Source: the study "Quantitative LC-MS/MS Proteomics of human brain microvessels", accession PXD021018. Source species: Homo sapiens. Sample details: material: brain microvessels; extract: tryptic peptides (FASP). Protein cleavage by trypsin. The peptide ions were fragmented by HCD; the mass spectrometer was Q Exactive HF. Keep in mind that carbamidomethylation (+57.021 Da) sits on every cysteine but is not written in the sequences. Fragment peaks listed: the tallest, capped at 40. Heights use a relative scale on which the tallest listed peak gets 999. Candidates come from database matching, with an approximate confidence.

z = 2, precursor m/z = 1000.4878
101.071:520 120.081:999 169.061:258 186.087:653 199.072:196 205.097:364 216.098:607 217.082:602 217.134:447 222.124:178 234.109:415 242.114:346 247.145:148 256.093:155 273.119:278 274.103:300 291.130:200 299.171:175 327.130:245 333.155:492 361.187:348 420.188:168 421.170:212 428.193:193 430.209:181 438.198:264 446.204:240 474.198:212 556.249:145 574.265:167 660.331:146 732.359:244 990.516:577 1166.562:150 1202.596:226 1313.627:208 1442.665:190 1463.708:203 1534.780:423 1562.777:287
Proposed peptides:
#1 SGPFGQIFRPDNFVFGQS - very high
Chemical formula: C93H130N24O26; Theoretical neutral mass: 1998.9588 Da; Bond coverage: 11 of 17; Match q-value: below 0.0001; Measured neutral mass: 1998.961 Da; Cleavage: one end was not made by the enzyme; Residues whose order the peaks leave open: S1-P3, F4-G5, P10-D11, N12-F13, Q17-S18
Matched peaks: 234.109: y2; 291.130: y3; 438.198: y4; 1166.562: y10; 1313.627: y11; 242.114: b3; 446.204: b5; 574.265: b6; 990.516: b9; 1202.596: b11; 1463.708: b13; 732.359: b13 2+; 1562.777: b14; 216.098: y2-H2O; 217.082: y2-NH3; 273.119: y3-H2O; 274.103: y3-NH3; 420.188: y4-H2O; 421.170: y4-NH3; 428.193: b5-H2O; 556.249: b6-H2O; 1534.780: a14; 186.087: internal-GQ; 205.097: internal-FG; 247.145: internal-FV; 299.171: internal-GQI; 327.130: internal-PDN; 333.155: internal-FGQ; 361.187: internal-NFV; 430.209: internal-PFGQ; 474.198: internal-PDNF; 101.071: Q immonium; 120.081: F immonium